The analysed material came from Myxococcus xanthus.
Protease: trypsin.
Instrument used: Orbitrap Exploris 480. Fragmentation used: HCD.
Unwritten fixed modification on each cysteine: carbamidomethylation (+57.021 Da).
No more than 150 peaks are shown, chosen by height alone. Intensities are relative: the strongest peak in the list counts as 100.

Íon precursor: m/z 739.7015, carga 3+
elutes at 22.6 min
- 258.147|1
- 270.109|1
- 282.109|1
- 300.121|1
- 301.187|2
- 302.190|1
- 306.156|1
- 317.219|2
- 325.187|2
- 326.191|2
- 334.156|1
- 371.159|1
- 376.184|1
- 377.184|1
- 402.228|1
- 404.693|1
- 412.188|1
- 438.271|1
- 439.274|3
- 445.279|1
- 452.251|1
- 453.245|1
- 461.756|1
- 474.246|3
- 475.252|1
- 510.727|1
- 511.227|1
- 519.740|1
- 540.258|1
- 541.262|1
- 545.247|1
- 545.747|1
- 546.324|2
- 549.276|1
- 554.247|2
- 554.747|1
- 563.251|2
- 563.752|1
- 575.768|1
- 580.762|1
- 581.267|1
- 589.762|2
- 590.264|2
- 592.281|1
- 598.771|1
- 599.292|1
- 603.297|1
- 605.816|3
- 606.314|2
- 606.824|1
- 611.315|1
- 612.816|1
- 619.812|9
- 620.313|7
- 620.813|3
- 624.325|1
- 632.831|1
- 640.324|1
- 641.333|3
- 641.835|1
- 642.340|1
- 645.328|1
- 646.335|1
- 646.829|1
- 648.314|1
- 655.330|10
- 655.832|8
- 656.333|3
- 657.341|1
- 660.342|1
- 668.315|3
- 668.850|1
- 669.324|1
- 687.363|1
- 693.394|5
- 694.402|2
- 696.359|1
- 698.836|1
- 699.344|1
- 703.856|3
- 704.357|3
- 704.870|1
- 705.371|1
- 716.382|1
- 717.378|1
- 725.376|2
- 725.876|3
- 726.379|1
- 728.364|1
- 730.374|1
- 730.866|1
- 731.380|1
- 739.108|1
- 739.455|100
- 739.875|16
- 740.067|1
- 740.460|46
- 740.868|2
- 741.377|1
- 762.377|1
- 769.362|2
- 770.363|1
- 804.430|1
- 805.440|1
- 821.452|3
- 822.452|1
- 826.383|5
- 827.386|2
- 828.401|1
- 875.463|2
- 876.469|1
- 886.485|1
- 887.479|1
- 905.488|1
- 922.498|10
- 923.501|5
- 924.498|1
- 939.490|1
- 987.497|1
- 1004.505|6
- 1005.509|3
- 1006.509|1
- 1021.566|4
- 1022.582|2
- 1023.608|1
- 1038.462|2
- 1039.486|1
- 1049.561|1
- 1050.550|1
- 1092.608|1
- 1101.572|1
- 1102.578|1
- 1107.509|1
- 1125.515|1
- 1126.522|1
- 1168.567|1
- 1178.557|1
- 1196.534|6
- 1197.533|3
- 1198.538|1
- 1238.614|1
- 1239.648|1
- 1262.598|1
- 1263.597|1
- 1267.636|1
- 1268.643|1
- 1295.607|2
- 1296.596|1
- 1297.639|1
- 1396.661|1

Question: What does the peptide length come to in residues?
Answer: It contains 20 residues.

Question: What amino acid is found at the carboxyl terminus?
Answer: The residue is lysine (K).

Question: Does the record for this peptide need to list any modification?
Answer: No, none.

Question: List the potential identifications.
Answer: RYGYQTGPDSAVTQFTQVAK
Estimated confidence: 99%

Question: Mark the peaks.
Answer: 317.219: y3 | 445.279: y4 | 546.324: y5 | 693.394: y6 | 821.452: y7 | 922.498: y8 | 461.756: y8++ | 1021.566: y9 | 1092.608: y10 | 696.359: y13++ | 540.258: b4 | 668.315: b5 | 769.362: b6 | 826.383: b7 | 1038.462: b9 | 519.740: b9++ | 1125.515: b10 | 563.251: b10++ | 1196.534: b11 | 598.771: b11++ | 1295.607: b12 | 648.314: b12++ | 1396.661: b13 | 698.836: b13++ | 804.430: y7-NH3 | 402.228: y7-H2O++ | 905.488: y8-NH3 | 453.245: y8-NH3++ | 687.363: y13-H2O++ | 376.184: b6-H2O++ | 404.693: b7-H2O++ | 510.727: b9-H2O++ | 554.247: b10-H2O++ | 589.762: b11-H2O++ | 640.324: a5 | 258.147: internal SAV | 270.109: internal GPD | 282.109: internal PDS-H2O | 300.121: internal PDS | 371.159: internal TGPD | 377.184: internal TQF | 511.227: b9-H2O++ iso1 | 541.262: b4 iso1 | 554.747: b10-H2O++ iso1 | 563.752: b10++ iso1 | 590.264: b11-H2O++ iso1 | 669.324: b5 iso1 | 694.402: y6 iso1 | 770.363: b6 iso1 | 805.440: y7-NH3 iso1 | 822.452: y7 iso1 | 827.386: b7 iso1 | 923.501: y8 iso1 | 924.498: y8 iso2 | 1126.522: b10 iso1 | 1197.533: b11 iso1 | 1198.538: b11 iso2

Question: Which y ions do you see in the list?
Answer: y3, y4, y5, y6, y7, y8, y9, y10 and y13.

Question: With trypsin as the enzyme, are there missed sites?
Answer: 1 altogether: after R1.

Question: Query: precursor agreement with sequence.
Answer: The calculated m/z is 739.7027, so the error is -1.6 ppm.